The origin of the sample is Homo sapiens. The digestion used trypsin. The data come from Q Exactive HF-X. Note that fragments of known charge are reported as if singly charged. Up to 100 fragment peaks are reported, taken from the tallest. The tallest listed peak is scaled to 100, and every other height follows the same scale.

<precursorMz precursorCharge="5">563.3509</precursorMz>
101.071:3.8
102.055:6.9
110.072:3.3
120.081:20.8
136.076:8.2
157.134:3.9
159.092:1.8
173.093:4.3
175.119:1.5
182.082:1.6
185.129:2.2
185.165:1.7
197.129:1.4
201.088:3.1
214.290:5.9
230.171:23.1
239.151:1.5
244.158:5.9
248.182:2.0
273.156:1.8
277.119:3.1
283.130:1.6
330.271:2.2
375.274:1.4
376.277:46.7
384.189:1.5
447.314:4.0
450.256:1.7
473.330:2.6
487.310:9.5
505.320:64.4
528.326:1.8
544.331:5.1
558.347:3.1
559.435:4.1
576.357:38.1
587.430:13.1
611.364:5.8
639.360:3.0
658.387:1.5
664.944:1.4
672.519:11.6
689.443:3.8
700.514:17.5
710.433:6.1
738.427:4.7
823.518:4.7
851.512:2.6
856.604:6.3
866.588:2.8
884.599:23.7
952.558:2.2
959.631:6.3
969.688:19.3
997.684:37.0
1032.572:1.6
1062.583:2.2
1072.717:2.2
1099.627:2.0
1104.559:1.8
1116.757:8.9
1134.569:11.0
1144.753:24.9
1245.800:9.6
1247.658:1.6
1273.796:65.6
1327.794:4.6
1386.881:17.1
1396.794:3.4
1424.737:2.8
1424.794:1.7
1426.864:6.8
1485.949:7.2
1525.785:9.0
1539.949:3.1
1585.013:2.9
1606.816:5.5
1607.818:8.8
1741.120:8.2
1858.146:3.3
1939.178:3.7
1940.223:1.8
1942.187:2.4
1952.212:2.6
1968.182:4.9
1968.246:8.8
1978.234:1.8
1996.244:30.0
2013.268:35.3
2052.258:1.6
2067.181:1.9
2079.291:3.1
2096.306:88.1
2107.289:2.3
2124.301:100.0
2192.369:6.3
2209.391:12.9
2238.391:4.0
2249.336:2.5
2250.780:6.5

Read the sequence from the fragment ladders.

With m/z 563.3509 and charge 5+, the precursor has a neutral mass of 2811.718 Da.

y ladder from the C-terminus, baseline water + proton = 19.018:
y1 376.277: +357.259 = K(+229.16)
y2 505.320: +129.043 = E
y3 576.357: +71.037 = A
y4 689.443: +113.086 = L/I
y ion 1327.794: +638.351 = residues left unassigned
y ion 1426.864: +99.070 = V
y ion 1539.949: +113.085 = L/I
What is left from the last y ion to MH+: 1272.78 = residues left unassigned

b ladder (N-terminus first), start = proton (1.007):
b1 587.430: +586.423 = K(+229.16) with the terminal +229.16
b2 700.514: +113.084 = L/I
b4 884.599: +184.085 = a gap (could be P + S, in either order)
b5 997.684: +113.085 = L/I
b6 1144.753: +147.069 = F
b7 1273.796: +129.043 = E
b8 1386.881: +113.085 = L/I
b9 1485.949: +99.068 = V
b10 1585.013: +99.064 = V
b11 1741.120: +156.107 = R
b ion 1996.244: +255.124 = residues left unassigned
b ion 2124.301: +128.057 = Q

Combined: [TMT6plex]-K[TMT6plex]L{184.085}LFELVVR{255.124}QLAEK[TMT6plex]. These steps give only the mass of each gap. Read L as L or I.

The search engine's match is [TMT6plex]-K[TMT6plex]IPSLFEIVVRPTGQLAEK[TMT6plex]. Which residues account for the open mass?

The gap of 184.085 is PS, calculated 184.085.
The gap of 255.124 is PTG, calculated 255.122.
Its calculated mass is 2811.719 Da, and the precursor gives 2811.718.

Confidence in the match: firm, 99%
Fragment ions:
376.28 → y1
505.32 → y2
576.36 → y3
689.44 → y4
1327.79 → y10
1426.86 → y11
1539.95 → y12
587.43 → b1
700.51 → b2
884.60 → b4
997.68 → b5
1144.75 → b6
1273.80 → b7
1386.88 → b8
1485.95 → b9
1585.01 → b10
1741.12 → b11
1996.24 → b14
2124.30 → b15
487.31 → y2-H2O
244.16 → y2-H2O++
558.35 → y3-H2O
866.59 → b4-H2O
1978.23 → b14-H2O
2107.29 → b15-NH3
559.44 → a1
672.52 → a2
856.60 → a4
969.69 → a5
1116.76 → a6
1245.80 → a7
1968.25 → a14
2096.31 → a15
157.13 → int LA-CO
173.09 → int AE-CO
185.13 → int LA
201.09 → int AE
277.12 → int FE
384.19 → int PTGQ
101.07 → immonium Q
102.06 → immonium E
120.08 → immonium F
230.17 → tag ion